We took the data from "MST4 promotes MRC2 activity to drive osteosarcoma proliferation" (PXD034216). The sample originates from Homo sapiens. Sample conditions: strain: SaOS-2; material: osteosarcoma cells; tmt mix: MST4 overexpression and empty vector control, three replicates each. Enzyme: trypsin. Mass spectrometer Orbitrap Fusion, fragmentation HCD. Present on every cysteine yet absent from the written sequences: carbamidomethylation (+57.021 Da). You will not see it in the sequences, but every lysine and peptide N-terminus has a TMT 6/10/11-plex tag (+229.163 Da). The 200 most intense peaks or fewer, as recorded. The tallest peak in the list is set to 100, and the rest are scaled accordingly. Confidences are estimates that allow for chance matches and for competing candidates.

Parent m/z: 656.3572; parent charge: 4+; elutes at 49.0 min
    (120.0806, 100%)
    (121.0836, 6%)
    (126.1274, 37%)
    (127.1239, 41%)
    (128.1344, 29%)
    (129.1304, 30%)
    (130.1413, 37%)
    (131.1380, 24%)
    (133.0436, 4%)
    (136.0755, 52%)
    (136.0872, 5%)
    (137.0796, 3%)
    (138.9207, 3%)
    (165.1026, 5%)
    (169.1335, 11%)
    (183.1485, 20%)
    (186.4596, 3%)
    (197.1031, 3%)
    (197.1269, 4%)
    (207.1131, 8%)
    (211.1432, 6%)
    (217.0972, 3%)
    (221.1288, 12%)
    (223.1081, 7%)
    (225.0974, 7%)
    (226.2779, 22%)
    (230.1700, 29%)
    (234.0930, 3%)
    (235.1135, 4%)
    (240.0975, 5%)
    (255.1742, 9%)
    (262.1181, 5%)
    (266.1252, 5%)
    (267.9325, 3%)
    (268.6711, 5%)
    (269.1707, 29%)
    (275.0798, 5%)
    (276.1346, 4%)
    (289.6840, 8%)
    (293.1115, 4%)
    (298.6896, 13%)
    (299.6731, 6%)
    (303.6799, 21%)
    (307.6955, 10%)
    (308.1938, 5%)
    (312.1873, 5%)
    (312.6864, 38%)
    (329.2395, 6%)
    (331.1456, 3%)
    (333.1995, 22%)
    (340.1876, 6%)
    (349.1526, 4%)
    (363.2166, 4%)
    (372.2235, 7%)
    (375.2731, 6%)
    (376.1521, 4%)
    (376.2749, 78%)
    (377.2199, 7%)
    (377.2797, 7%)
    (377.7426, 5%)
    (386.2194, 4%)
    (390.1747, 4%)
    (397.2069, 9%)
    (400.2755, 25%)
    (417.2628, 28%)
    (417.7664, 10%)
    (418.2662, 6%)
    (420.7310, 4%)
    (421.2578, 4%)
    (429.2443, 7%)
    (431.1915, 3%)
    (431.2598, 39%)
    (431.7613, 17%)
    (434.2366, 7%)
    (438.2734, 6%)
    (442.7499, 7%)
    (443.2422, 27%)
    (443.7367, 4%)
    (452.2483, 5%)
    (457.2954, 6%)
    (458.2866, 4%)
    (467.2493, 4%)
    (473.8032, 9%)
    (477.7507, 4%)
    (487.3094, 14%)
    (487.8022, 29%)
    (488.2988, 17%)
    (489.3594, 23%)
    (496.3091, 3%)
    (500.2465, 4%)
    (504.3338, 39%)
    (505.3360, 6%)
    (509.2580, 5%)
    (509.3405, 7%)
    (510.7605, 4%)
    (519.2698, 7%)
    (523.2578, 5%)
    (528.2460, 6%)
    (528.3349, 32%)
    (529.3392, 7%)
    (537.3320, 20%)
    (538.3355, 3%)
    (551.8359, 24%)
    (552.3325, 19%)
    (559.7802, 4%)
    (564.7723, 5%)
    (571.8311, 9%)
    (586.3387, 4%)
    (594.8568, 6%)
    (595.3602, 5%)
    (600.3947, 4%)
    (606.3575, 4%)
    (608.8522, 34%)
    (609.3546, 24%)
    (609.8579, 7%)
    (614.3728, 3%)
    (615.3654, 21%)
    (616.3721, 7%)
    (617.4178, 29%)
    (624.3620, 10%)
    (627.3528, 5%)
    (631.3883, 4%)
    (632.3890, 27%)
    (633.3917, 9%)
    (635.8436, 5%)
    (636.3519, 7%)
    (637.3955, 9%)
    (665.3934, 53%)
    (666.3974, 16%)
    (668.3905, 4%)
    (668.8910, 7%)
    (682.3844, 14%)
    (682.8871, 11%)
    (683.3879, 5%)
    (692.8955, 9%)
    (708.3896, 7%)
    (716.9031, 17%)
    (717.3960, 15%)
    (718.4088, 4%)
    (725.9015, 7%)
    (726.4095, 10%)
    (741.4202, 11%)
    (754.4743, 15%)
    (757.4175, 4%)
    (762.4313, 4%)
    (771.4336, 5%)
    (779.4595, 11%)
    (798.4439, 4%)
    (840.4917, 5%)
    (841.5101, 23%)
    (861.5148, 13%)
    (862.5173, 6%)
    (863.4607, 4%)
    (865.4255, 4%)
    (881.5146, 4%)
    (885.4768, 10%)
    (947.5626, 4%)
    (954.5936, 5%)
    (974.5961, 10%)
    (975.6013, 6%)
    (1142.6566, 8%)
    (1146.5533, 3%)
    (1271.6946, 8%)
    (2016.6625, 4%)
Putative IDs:
1) NLAHPVIQNFSYETFQQK: secure
PTMs: only the fixed ones; Mass error: -0.4 ppm; Share of listed intensity explained: 56%; Bonds covered: 13 of 17; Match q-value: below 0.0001; Organism: Homo sapiens; Measured neutral mass: 2621.400 Da; Residues whose order the peaks leave open: N1-L2, P5-V6, Y12-T14
Annotation:
* 120.0806 = imm. F
* 121.0836 = imm. F isotope
* 126.1274 = reporter ion
* 127.1239 = reporter ion
* 128.1344 = reporter ion
* 129.1304 = reporter ion
* 130.1413 = reporter ion
* 131.1380 = reporter ion
* 136.0755 = imm. Y
* 137.0796 = imm. Y isotope
* 169.1335 = internal-PV-CO
* 197.1269 = internal-PV
* 230.1700 = intact tag
* 262.1181 = internal-NF
* 276.1346 = internal-FQ
* 293.1115 = internal-YE
* 333.1995 = b4++
* 349.1526 = internal-NFS
* 376.2749 = y1+
* 377.2797 = y1+ isotope
* 390.1747 = internal-QNF
* 431.2598 = b6++
* 431.7613 = b6++ isotope
* 438.2734 = internal-PVIQ
* 457.2954 = b2+
* 487.3094 = y2-NH3+
* 487.8022 = b7++
* 504.3338 = y2+
* 505.3360 = y2+ isotope
* 528.3349 = b3+
* 529.3392 = b3+ isotope
* 551.8359 = b8++
* 552.3325 = b8++ isotope
* 608.8522 = b9++
* 609.3546 = b9++ isotope
* 609.8579 = b9++ 2nd isotope
* 615.3654 = y3-NH3+
* 616.3721 = y3-NH3+ isotope
* 632.3890 = y3+
* 633.3917 = y3+ isotope
* 637.3955 = a4+
* 665.3934 = b4+
* 666.3974 = b4+ isotope
* 682.3844 = b10++
* 682.8871 = b10++ isotope
* 683.3879 = b10++ 2nd isotope
* 716.9031 = b11-H2O++
* 717.3960 = b11-NH3++
* 725.9015 = b11++
* 726.4095 = b11++ isotope
* 779.4595 = y4+
* 861.5148 = b6+
* 862.5173 = b6+ isotope
* 974.5961 = b7+
* 975.6013 = b7+ isotope